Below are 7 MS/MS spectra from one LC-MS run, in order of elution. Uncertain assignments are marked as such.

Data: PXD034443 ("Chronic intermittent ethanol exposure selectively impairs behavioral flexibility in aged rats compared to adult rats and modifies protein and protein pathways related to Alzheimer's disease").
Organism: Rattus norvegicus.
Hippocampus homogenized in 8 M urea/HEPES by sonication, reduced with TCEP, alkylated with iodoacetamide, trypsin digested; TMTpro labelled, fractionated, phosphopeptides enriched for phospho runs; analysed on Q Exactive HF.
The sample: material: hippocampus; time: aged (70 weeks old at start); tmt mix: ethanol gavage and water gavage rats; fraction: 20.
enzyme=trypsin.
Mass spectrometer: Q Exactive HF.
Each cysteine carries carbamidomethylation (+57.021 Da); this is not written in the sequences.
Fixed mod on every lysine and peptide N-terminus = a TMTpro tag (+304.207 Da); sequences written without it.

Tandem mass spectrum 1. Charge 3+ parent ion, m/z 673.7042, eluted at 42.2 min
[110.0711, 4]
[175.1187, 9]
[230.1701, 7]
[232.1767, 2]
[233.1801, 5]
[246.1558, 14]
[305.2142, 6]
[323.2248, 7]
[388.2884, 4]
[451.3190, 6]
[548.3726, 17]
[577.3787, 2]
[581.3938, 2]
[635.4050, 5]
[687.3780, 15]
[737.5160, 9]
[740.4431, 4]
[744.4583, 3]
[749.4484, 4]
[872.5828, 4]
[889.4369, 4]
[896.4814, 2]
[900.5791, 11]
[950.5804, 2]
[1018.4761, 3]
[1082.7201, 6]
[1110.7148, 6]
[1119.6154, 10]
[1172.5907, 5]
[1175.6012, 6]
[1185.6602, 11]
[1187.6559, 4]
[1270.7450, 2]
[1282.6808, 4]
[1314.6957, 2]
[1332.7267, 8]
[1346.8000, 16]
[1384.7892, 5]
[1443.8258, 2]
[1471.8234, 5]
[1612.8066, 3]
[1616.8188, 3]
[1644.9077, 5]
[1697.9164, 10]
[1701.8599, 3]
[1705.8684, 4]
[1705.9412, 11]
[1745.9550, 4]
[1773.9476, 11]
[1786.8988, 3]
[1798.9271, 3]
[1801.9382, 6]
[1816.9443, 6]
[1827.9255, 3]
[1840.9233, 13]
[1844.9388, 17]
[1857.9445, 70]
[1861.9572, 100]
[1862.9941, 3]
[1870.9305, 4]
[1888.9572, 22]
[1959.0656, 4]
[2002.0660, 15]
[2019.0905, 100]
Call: KLEESDALQEAR + a sodium ion in place of a proton (+21.982 Da) (site open)
How sure: 40%
Close rivals: none close
Interpreted peaks:
ion	m/z
y1	175.1187
y2	246.1558
cleaved tag	305.2142
y6	687.3780
b1	737.5160
y8	889.4369
y9	1018.4761
b6	1332.7267
b9	1644.9077
a10	1745.9550
b10	1773.9476
prec	2019.0905

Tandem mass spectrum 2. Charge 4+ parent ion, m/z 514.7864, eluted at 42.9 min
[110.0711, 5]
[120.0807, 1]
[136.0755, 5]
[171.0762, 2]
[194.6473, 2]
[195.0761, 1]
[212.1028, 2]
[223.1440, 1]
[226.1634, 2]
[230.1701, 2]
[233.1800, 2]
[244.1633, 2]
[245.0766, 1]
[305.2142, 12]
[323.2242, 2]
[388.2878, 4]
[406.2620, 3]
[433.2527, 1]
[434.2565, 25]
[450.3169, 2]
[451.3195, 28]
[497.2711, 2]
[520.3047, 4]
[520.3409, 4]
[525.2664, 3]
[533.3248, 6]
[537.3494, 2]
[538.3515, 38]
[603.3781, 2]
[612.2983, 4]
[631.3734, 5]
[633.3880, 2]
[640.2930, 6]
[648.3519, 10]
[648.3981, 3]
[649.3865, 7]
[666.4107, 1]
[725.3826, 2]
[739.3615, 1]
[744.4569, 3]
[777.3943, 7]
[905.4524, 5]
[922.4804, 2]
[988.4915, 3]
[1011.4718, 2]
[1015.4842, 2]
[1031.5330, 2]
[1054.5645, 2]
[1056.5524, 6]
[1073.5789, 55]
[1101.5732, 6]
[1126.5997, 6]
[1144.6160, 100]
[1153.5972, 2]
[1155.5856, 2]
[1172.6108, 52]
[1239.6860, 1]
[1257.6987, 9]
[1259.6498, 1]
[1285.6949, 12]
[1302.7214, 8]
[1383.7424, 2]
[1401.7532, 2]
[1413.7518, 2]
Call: TNIYLDEEGHQK with an M+1 precursor
How sure: 25%
Close rivals: EVDEQMLNVQNK with an M+1 precursor, 10%
Interpreted peaks (best match):
ion	m/z
imm. H	110.0711
imm. Y	136.0755
y1 2+	226.1634
cleaved tag	305.2142
b1	406.2620
y1	451.3195
b2	520.3047
b3	633.3880
y6	1031.5330
b7	1153.5972
y8	1259.6498

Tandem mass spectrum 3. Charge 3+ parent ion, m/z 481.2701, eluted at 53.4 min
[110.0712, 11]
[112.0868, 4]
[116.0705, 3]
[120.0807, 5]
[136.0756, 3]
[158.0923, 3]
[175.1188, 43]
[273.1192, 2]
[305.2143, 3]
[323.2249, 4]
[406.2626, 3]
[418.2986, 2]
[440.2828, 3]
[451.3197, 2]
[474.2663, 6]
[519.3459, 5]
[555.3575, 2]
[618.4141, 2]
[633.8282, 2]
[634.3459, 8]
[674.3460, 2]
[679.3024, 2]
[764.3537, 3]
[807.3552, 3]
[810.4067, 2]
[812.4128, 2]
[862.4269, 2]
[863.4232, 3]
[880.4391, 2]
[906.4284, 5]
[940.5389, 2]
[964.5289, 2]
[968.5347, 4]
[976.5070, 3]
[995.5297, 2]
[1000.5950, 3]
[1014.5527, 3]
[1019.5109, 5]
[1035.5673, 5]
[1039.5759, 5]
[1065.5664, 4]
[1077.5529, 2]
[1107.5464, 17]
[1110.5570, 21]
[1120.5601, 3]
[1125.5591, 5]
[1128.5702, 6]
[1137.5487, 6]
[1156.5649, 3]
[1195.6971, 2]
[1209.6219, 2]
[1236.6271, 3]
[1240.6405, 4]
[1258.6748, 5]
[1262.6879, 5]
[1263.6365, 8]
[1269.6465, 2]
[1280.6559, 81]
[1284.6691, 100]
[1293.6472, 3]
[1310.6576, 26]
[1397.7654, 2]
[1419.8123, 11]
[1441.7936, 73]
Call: TLVQAEALDR with a sodium ion in place of a proton (+21.982 Da) (unlocalised)
How sure: 90%
Close rivals: none close
Interpreted peaks:
ion	m/z
imm. R-NH3	112.0868
y1-NH3	158.0923
y1	175.1188
y2-NH3	273.1192
cleaved tag	305.2143
b1	406.2626
y4	474.2663
b2	519.3459
b3	618.4141
y6-NH3	679.3024
y7-NH3	807.3552
y8-NH3	906.4284
a6	940.5389
b6	968.5347
y9-NH3	1019.5109
b7	1039.5759
prec	1441.7936

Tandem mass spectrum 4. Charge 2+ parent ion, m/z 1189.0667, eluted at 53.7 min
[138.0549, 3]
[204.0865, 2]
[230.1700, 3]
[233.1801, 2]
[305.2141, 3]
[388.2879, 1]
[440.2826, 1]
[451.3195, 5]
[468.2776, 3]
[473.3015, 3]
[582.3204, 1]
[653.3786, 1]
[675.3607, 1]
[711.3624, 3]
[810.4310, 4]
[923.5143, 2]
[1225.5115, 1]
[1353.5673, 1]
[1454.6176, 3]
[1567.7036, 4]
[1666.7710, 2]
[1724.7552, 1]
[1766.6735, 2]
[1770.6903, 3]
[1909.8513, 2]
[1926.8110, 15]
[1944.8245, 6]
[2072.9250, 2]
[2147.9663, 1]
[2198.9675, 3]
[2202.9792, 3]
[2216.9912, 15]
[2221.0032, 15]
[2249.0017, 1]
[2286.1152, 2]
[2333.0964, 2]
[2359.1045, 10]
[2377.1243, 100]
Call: YNEVLTQCCTESDK with a sodium ion in place of a proton (+21.982 Da); the site is not settled
How sure: 90%
Close rivals: none close
Interpreted peaks:
ion	m/z
cleaved tag	305.2141
a1	440.2826
y1	451.3195
b1	468.2776
b2	582.3204
y3	653.3786
b3	711.3624
b4	810.4310
b5	923.5143
y7	1225.5115
y8	1353.5673
y9	1454.6176
y10	1567.7036
y11	1666.7710
b11	1724.7552
y13	1909.8513
b13	1926.8110
prec	2377.1243

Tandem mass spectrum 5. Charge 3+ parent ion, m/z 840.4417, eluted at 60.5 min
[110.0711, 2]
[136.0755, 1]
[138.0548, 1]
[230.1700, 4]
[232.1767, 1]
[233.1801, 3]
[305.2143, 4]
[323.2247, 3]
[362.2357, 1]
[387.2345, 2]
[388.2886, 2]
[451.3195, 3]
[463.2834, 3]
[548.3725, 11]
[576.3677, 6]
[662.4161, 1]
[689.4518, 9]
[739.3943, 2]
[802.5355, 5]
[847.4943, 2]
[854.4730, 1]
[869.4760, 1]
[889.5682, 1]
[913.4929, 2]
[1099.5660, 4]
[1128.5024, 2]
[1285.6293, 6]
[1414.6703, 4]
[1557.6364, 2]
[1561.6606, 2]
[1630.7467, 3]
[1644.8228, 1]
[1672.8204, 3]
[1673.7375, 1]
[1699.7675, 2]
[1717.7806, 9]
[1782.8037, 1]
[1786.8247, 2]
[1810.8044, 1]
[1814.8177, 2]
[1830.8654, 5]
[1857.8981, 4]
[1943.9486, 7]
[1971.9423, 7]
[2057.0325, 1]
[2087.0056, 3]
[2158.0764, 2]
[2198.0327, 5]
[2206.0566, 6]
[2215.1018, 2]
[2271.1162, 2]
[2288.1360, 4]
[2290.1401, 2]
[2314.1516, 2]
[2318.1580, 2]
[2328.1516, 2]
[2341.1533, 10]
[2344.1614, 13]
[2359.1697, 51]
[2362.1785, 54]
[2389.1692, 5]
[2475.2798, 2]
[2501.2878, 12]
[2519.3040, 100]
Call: GTILISSEEGETEANNPK with a sodium ion in place of a proton (+21.982 Da); the site is not settled
How sure: 90%
Close rivals: none close
Interpreted peaks:
ion	m/z
cleaved tag	305.2143
b1	362.2357
y1	451.3195
b2	463.2834
y2	548.3725
b3	576.3677
y3	662.4161
b4	689.4518
b5	802.5355
y5	847.4943
b6	889.5682
y7	1099.5660
y9	1285.6293
y10	1414.6703
y12	1630.7467
a13	1644.8228
b13	1672.8204
y13-H2O	1699.7675
y13	1717.7806
y14	1830.8654
b15	1857.8981
y15	1943.9486
b16	1971.9423
y16	2057.0325
y17	2158.0764
prec	2519.3040

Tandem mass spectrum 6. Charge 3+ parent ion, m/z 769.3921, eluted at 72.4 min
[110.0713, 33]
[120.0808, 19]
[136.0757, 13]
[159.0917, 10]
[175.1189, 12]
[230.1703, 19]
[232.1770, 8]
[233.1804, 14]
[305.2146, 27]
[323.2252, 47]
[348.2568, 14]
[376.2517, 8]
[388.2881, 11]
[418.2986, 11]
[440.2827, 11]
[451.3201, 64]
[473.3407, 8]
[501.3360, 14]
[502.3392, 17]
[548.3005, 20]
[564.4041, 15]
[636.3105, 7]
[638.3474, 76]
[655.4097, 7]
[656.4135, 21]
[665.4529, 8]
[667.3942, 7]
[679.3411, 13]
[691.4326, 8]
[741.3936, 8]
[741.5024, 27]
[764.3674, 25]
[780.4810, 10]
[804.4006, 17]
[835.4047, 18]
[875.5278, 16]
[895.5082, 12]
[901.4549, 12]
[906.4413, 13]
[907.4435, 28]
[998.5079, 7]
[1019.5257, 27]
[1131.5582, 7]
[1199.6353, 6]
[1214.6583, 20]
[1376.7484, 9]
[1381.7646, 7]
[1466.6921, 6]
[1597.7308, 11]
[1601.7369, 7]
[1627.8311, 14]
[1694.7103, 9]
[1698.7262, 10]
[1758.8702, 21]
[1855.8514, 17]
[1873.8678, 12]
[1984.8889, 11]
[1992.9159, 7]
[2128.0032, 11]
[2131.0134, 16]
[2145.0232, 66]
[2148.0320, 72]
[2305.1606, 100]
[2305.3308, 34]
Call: QDMPNAMPVSELTDK and a sodium ion in place of a proton (+21.982 Da), position not fixed by the fragments
How sure: 90%
Close rivals: none close
Interpreted peaks:
ion	m/z
cleaved tag	305.2146
y1	451.3201
b2	548.3005
y3	667.3942
b3	679.3411
y4	780.4810
y8	1214.6583
y12	1627.8311
y13	1758.8702
b14	1855.8514

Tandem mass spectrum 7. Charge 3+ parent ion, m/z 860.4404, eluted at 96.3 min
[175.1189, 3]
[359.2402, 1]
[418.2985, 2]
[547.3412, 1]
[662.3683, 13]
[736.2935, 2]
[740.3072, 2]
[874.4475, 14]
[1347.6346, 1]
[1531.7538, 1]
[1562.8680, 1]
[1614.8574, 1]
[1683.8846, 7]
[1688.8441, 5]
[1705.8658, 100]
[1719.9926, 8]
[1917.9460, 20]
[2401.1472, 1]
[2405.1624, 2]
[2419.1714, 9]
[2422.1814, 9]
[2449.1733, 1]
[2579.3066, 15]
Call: LEDPDPGVQSAAVNVICELAR + a sodium ion in place of a proton (+21.982 Da) (site open)
How sure: 40%
Close rivals: none close
Interpreted peaks:
ion	m/z
y1	175.1189
y3	359.2402
b1	418.2985
b2	547.3412
b3	662.3683
b10-NH3	1347.6346
y16	1683.8846
y18	1917.9460
prec	2579.3066